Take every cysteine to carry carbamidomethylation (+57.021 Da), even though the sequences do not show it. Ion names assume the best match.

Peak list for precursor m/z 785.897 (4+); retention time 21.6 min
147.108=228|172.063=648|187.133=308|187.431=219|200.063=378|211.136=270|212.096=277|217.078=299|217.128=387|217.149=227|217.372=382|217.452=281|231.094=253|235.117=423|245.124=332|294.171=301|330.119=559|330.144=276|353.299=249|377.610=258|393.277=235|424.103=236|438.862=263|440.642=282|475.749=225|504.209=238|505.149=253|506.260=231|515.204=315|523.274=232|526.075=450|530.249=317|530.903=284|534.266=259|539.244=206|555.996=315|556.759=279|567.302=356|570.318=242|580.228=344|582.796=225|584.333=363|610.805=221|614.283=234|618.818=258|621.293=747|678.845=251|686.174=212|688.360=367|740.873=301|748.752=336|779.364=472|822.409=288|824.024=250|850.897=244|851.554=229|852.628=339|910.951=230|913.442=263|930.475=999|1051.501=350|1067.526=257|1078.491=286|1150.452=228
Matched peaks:
m/z 245.124: y2-NH3
m/z 506.260: b4
m/z 534.266: y9²⁺
m/z 582.796: y10²⁺
m/z 584.333: int. PPLIY
m/z 621.293: b5
m/z 688.360: y18³⁺
m/z 740.873: b14-H2O²⁺
m/z 779.364: b7
m/z 822.409: b15-H2O²⁺
m/z 913.442: y8-NH3
m/z 930.475: y8
m/z 1067.526: y9
m/z 1078.491: b10
Matches:
- SVYRN(+0.98)TGPTTPPLIYPFAPHPEELSLSR	more likely than not, 80%
Neutral mass: 3139.559 Da

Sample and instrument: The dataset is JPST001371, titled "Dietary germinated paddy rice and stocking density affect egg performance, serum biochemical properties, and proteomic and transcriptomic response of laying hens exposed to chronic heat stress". Sample source (organism): Gallus gallus. Laying hens under chronic cyclic heat stress were raised at low or high stocking density and fed diets with 0, 74 or 148 g/kg germinated paddy rice in a 2 × 3 factorial design. Serum was sampled at 0, 7 and 14 weeks and analysed by shotgun proteomics to find proteins responding to density and diet. The digest was prepared with trypsin.